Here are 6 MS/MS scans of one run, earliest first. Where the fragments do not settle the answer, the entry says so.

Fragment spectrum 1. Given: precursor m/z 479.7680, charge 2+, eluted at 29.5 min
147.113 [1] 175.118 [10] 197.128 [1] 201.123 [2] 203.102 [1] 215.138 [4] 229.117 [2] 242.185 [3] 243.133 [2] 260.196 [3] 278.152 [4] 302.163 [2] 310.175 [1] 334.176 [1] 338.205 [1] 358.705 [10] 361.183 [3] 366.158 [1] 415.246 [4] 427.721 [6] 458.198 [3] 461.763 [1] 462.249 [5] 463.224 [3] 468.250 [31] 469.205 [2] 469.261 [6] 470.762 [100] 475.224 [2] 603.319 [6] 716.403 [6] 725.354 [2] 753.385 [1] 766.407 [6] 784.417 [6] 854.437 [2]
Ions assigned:
* 175.118 = y1
* 215.138 = a2
* 242.185 = int LK
* 243.133 = b2
* 302.163 = y5(2+)
* 338.205 = b3-H2O
* 358.705 = y6(2+)
* 361.183 = y3
* 415.246 = y7(2+)
* 458.198 = y4-NH3
* 470.762 = precursor-H2O(2+)
* 475.224 = y4
* 603.319 = y5
* 716.403 = y6
* 766.407 = b7-H2O
* 784.417 = b7
Putative peptide: EILKNADR (highly likely, 95%)
Elemental formula: C40H71N13O14 | Calculated monoisotopic mass: 957.5243 Da | Precursor error: -3.0 ppm | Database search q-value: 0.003 | Neutral mass: 957.521 Da

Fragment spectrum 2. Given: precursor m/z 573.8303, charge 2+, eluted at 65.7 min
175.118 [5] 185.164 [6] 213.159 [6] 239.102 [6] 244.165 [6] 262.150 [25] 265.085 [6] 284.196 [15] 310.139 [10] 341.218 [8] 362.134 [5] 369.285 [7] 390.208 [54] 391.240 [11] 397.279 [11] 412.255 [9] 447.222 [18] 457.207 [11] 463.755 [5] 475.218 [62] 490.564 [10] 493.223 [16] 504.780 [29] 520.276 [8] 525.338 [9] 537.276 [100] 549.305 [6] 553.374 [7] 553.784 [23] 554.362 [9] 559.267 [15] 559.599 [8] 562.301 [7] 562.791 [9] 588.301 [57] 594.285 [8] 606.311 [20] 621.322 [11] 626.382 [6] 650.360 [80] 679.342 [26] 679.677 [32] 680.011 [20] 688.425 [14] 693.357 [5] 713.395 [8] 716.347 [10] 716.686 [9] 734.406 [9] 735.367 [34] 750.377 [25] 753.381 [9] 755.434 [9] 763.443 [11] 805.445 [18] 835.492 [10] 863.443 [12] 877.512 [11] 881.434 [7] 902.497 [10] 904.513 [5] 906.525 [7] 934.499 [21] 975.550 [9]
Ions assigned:
* 244.165 = y2
* 341.218 = b4
* 412.255 = b5
* 520.276 = y4
* 525.338 = b6
* 621.322 = y5
* 626.382 = b7
* 734.406 = y6
* 755.434 = b8
* 805.445 = y7
* 902.497 = b9
* 904.513 = y8
* 975.550 = y9
Putative peptide: AVAVALTEFPK isolated at M+1 (highly likely, 90%)
Elemental formula: C54H88N12O15 | Calculated monoisotopic mass: 1144.6492 Da | Neutral mass: 1145.646 Da (M+1 peak)

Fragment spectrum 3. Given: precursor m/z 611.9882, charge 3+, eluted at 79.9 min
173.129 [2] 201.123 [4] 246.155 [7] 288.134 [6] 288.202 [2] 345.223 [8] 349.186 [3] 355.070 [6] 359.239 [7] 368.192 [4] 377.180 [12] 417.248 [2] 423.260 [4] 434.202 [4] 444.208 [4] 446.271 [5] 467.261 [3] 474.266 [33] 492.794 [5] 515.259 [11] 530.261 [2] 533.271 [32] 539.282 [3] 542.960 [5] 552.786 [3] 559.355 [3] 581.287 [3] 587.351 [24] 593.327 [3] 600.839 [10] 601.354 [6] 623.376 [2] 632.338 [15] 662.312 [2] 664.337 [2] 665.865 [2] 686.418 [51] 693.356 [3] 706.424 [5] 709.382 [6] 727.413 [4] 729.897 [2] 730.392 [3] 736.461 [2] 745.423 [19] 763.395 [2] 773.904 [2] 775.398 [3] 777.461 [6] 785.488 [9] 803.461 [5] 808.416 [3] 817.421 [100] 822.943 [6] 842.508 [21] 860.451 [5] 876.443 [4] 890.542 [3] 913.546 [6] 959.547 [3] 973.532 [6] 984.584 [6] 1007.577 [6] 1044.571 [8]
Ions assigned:
* 173.129 = a2
* 201.123 = b2
* 552.786 = y9(2+)
* 665.865 = y11(2+)
* 709.382 = y12(2+)
* 730.392 = b7
* 773.904 = y13(2+)
* 808.416 = y14-H2O(2+)
* 817.421 = b8
Putative peptide: TVSESIISTVREEVER (more likely than not, 70%)
Neutral mass: 1832.943 Da

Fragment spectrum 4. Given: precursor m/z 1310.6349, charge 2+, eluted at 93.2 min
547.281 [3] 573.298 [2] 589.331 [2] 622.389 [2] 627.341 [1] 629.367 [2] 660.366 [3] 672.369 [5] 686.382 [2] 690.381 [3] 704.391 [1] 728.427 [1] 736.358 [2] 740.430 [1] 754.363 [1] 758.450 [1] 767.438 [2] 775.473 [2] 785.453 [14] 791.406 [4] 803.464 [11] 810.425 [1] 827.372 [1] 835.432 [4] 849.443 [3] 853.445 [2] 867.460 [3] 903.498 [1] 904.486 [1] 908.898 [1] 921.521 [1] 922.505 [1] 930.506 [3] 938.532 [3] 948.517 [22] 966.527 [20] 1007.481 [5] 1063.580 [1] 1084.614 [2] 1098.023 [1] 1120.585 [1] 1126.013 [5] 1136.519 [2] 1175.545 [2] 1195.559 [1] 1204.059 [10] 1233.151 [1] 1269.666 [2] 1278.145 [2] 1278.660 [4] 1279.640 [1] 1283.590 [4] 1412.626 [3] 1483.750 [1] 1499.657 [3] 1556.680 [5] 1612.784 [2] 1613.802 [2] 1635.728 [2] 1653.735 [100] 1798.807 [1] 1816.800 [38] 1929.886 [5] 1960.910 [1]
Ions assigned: no ion series assigned
Putative peptide: no confident match
Neutral mass: 2619.255 Da

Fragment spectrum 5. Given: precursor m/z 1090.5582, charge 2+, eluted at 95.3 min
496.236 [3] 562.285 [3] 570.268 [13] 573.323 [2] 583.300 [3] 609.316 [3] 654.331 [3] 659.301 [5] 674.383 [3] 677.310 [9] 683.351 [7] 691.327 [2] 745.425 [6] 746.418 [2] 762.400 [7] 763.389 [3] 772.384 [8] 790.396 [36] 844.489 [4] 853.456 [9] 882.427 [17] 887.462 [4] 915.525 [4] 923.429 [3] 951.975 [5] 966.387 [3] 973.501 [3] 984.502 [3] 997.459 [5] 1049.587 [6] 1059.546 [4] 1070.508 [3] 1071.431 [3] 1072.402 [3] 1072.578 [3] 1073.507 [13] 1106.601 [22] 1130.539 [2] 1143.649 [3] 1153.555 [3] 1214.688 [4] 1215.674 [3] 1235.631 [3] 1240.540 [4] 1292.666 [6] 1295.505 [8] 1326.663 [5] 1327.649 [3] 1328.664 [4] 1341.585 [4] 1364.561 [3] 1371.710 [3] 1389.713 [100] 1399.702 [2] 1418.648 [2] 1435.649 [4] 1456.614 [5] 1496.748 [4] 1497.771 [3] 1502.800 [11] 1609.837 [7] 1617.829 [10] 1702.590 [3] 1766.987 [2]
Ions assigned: no ion series assigned
Putative peptide: no reliable match
Neutral mass: 2179.102 Da

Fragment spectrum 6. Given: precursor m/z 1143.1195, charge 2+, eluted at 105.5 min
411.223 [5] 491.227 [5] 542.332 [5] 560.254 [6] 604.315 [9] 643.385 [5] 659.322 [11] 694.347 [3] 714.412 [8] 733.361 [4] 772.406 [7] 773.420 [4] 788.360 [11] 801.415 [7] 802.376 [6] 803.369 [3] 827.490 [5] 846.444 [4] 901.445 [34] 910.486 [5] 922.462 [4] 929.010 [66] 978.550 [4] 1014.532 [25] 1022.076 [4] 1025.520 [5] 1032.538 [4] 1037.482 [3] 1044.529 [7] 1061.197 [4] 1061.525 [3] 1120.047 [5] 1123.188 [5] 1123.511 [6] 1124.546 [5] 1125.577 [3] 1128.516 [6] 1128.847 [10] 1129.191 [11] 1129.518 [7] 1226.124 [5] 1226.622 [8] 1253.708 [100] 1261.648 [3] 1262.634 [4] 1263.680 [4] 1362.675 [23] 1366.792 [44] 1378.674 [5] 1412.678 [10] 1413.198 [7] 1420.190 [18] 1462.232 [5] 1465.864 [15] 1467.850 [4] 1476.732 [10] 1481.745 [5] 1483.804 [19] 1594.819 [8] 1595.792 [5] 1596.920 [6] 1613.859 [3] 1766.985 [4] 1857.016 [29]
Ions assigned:
* 411.223 = b4-H2O
* 542.332 = y5
* 604.315 = int PYMVL
* 643.385 = y6
* 714.412 = y7
* 802.376 = b7-H2O
* 827.490 = y8
* 901.445 = b8-H2O
* 929.010 = y17(2+)
* 978.550 = y18(2+)
* 1014.532 = b9-H2O
* 1022.076 = y19(2+)
* 1032.538 = b9
* 1253.708 = y12
* 1366.792 = y13
* 1465.864 = y14
* 1596.920 = y15
* 1857.016 = y17
Putative peptide: ELSVPYMVLPESLLATGQLPK (almost certain, 99%)
Elemental formula: C105H173N23O31S | Calculated monoisotopic mass: 2284.2389 Da | Precursor error: -6.3 ppm | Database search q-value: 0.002 | Neutral mass: 2284.224 Da

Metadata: Cleaved with trypsin. Instrument and fragmentation method: LTQ Orbitrap Velos, CID.